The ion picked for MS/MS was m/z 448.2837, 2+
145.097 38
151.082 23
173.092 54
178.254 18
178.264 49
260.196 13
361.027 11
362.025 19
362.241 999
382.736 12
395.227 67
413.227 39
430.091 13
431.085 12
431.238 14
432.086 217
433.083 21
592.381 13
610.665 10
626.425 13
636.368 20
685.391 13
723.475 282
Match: TAPPGVLKI
ID confidence: 0.99
Mods: none; Molecular formula: C42H74N10O11; Intensity explained: 73%; Taxon: Homo sapiens; Measured neutral mass: 894.553 Da; Order taken from the database: T1-A2, P4-L7
Fragment assignments: a(2) at 145.097, b(2) at 173.092, y(2) at 260.196, y(7)++ at 362.241, b(8)++ at 382.736, int(PPGVLK) at 592.381, y(6) at 626.425, b(7) at 636.368, y(7) at 723.475

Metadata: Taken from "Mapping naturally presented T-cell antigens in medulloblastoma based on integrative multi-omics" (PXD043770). Taxonomy: Homo sapiens. The sample: material: brain tumor tissue; clinical group: medulloblastoma; extract: HLA class I immunoprecipitation (W6/32). The experiment did not involve protease digestion of the sample. Spectra were recorded on Orbitrap Fusion Lumos using CID fragmentation.